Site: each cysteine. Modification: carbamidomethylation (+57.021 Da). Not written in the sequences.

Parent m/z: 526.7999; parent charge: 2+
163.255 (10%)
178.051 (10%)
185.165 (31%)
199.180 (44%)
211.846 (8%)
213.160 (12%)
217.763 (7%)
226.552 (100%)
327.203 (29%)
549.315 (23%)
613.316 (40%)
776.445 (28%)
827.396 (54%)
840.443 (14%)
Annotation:
m/z 613.32: y_5
m/z 840.44: y_7
m/z 213.16: b_2
m/z 327.20: b_3
m/z 549.32: y_5-CH4SO
m/z 776.45: y_7-CH4SO
m/z 185.17: a_2
Possible sequences:
1. IVNIPM(ox)PPR (90%)
Modifications: oxidation on M6
Calculated mass: 1051.5848 Da
Error: +0.4 ppm
Intensity explained: 43%
Backbone bonds with an ion: 3 of 8
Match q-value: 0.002
Neutral mass: 1051.585 Da
Residues the ladder does not order: I1-V2, P5-R9

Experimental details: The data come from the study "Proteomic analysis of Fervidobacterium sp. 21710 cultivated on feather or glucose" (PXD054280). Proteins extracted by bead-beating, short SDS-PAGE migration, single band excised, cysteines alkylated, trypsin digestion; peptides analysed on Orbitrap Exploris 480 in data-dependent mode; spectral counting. Recorded for this sample: organism: Fervidobacterium sp; strain: DSM 21710; genome: CP126500. The peptides result from digestion with trypsin. Note that the instrument was Orbitrap Exploris 480.